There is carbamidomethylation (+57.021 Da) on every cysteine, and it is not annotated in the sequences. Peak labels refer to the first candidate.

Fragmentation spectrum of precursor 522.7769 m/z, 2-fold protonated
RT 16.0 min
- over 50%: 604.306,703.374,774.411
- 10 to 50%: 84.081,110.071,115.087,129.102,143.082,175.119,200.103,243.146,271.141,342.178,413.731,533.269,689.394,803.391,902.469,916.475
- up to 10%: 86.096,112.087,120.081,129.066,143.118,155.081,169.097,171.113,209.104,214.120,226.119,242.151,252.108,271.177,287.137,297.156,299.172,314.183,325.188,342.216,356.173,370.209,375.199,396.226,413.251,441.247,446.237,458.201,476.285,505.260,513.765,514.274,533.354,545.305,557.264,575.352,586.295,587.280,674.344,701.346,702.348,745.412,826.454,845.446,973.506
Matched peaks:
ion	m/z
immonium R-NH3	112.087
a2	115.087
int. AG	129.066
b2	143.082
int. AV-CO	143.118
int. AV	171.113
y1	175.119
b3	200.103
int. AAV	242.151
a4	243.146
b4	271.141
y2-NH3	287.137
int. GAAV	299.172
a5	314.183
b5	342.178
y3	375.199
a6	413.251
b6	441.247
y4	446.237
y5	533.269
y6-H2O	586.295
y6-NH3	587.280
y6	604.306
y7	703.374
y8	774.411
y9	845.446
y10	902.469
y11	973.506
Potential peptides:
1. AAGAAVASAAER (confidence 99%)
PTMs: none
Calculated monoisotopic mass: 1043.5360 Da
Precursor error: +3.1 ppm
Share of listed intensity explained: 69%
Cleavages seen: 10 of 11
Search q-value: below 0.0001
Observed mass: 1043.539 Da
Stretches of unproven order: A10-E11

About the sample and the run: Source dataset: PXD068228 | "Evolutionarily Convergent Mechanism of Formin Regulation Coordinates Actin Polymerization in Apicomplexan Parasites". Organism of origin: Toxoplasma gondii ME49. Recorded for this sample: strain: ME49; extract: in-gel tryptic digest. Digestion of the proteins employed trypsin. Acquired on Orbitrap Eclipse.